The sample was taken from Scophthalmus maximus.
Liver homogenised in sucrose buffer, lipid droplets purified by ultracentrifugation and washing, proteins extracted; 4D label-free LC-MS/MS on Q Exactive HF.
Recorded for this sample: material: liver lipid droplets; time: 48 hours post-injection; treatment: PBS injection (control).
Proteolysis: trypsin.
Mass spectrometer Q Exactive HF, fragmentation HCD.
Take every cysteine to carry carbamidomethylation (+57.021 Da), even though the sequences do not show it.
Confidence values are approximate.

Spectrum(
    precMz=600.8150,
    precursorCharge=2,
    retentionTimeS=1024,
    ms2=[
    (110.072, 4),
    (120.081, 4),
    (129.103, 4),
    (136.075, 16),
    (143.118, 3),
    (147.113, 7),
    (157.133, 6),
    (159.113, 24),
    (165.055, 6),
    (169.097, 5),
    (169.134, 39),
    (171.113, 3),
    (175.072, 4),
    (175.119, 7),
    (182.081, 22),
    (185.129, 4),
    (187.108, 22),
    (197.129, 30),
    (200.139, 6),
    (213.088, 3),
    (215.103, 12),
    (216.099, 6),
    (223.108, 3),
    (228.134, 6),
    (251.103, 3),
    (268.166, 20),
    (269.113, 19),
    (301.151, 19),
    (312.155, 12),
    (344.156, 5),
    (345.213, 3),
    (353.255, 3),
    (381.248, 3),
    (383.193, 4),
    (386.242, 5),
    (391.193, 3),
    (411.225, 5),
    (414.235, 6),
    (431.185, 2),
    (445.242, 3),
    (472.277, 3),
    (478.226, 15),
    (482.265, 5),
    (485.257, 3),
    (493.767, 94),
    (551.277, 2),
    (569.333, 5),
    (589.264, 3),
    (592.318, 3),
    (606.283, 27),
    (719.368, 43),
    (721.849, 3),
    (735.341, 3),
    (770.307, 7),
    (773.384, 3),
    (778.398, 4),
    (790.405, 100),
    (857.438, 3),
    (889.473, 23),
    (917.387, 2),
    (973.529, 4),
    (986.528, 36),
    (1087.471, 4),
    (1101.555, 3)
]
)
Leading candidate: VDPVALQSSER
Match confidence: firm, 99%
Competing matches: none
Formula: C50H85N15O19; Calculated mass: 1199.6146 Da; Share of listed intensity explained: 72%; Bond coverage: 9 of 10; Neutral mass: 1199.615 Da; Stretches of unproven order: S9-E10
Peak assignments:
y7 790.405
y9 2+ 493.767
y6 719.368
internal PV-CO 169.134
y9 986.528
internal PV 197.129
y5 606.283
y8 889.473
a2 187.108
internal PVA 268.166
y4 478.226
b2 215.103
b3 312.155
y1 175.119
internal QS 216.099
internal AL-CO 157.133
b5 482.265
b4 411.225
internal SS 175.072
internal AL 185.129
internal DPVA 383.193
y3 391.193
internal VA 171.113
internal PVAL 381.248
y10 1101.555
y5-NH3 589.264
y7-NH3 773.384
y9-NH3 2+ 485.257
internal DP 213.088
internal VA-CO 143.118
y8 2+ 445.242
y10 2+ 551.277